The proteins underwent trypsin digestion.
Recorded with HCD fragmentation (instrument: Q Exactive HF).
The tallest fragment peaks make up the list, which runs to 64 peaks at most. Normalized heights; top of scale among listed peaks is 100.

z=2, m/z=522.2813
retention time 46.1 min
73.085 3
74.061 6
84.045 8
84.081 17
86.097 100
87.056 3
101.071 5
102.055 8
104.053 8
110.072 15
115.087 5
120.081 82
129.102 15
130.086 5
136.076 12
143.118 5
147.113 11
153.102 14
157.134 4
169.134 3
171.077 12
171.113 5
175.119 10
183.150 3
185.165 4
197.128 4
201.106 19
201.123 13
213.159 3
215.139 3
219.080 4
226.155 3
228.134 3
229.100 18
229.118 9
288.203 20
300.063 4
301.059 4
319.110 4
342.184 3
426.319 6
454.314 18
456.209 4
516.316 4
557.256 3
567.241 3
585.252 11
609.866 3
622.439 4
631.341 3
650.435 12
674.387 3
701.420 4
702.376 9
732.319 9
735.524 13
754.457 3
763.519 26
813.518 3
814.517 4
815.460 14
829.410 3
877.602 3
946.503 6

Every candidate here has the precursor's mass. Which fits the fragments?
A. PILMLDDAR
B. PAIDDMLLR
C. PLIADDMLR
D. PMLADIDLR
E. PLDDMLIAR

PMLADIDLR, labeled D. Matches (b and y ions) = 2 for A, 3 for B, 3 for C, 9 for D and 2 for E.

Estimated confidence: 0.99
Assigned peaks: {"y1+ +R": 175.119, "y2+ +L": 288.203, "y4+ +ID": 516.316, "y5+ +D": 631.341, "y6+ +A": 702.376, "y7+ +L": 815.460, "y8+ +M": 946.503, "b2+ +PM": 229.100, "b3+ +L": 342.184, "a2+": 201.106, "imm L/I": 86.097, "imm M": 104.053}